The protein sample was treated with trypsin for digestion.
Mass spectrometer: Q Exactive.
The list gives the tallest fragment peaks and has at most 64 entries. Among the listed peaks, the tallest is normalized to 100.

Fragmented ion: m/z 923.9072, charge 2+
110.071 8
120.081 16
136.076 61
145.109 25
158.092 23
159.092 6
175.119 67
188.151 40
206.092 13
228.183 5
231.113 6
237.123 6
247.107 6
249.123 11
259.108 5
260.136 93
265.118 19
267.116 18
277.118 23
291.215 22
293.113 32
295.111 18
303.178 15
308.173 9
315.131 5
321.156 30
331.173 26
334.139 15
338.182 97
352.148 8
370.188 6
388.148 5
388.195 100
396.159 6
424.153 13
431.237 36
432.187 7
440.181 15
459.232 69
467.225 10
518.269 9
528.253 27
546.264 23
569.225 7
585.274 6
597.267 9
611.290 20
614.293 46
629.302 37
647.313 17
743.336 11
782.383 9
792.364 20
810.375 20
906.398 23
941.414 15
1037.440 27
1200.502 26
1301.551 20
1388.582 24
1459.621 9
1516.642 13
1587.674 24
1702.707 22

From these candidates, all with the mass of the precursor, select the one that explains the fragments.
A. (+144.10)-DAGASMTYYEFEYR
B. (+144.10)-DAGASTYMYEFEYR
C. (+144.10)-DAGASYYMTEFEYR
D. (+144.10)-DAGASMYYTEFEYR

Candidate B. Matched ions (b and y): 17 for A, 21 for B, 15 for C and 15 for D.

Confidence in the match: 99%
Fragment ions: {"175.119": "y1", "338.182": "y2", "467.225": "y3", "614.293": "y4", "743.336": "y5", "906.398": "y6", "1037.440": "y7", "1200.502": "y8", "1301.551": "y9", "1388.582": "y10", "1459.621": "y11", "1516.642": "y12", "1587.674": "y13", "260.136": "b1", "331.173": "b2", "388.195": "b3", "459.232": "b4", "546.264": "b5", "647.313": "b6", "810.375": "b7", "941.414": "b8", "158.092": "y1-NH3", "321.156": "y2-NH3", "597.267": "y4-NH3", "370.188": "b3-H2O", "528.253": "b5-H2O", "629.302": "b6-H2O", "792.364": "b7-H2O", "303.178": "a2", "431.237": "a4", "518.269": "a5", "782.383": "a7", "237.123": "internal-TY-CO", "247.107": "internal-TY-H2O", "249.123": "internal-EF-CO", "259.108": "internal-EF-H2O", "265.118": "internal-TY", "267.116": "internal-YM-CO", "277.118": "internal-EF", "293.113": "internal-YE", "295.111": "internal-YM", "334.139": "internal-STY-H2O", "352.148": "internal-STY", "396.159": "internal-TYM", "424.153": "internal-MYE", "440.181": "internal-YEF", "569.225": "internal-YEFE", "120.081": "immonium F", "136.076": "immonium Y", "145.109": "whole tag"}